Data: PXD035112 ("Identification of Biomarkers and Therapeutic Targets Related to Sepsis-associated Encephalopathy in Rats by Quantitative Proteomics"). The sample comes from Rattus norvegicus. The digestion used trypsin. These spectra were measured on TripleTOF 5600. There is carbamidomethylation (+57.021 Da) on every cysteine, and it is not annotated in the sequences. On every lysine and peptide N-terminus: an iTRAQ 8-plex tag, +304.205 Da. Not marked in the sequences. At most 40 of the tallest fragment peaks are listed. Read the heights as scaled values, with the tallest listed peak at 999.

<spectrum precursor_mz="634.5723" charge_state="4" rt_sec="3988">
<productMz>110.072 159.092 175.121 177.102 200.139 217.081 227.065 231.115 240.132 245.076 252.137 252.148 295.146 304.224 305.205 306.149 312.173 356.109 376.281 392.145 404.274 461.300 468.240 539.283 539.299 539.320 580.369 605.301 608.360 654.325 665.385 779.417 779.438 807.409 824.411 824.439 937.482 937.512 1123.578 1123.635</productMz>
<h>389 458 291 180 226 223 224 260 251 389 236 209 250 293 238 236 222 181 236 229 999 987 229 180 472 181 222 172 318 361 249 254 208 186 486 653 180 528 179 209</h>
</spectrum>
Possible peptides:
#1 VGFGNLEDEFWLGLDNIHR (99%)
Mods: only the fixed ones
Formula: C109[13C]7H171N30[15N]O33
Calculated mass: 2534.2861 Da
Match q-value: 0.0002
Source protein: Tenascin-R (Tnr, F1LQ63)
Position in protein: 1199-1217
Residues whose order the peaks leave open: L6-F10, G13-L14, N16-I17
Labelled peaks: 175.121 is y(1), 312.173 is y(2), 539.299 is y(4), 654.325 is y(5), 824.439 is y(7), 937.512 is y(8), 1123.578 is y(9), 404.274 is b(1), 461.300 is b(2), 608.360 is b(3), 665.385 is b(4), 779.438 is b(5), 295.146 is y(2)-NH3, 807.409 is y(7)-NH3, 376.281 is a(1), 580.369 is a(3), 217.081 is internal-ED-CO, 227.065 is internal-ED-H2O, 245.076 is internal-ED, 110.072 is imm H, 159.092 is imm W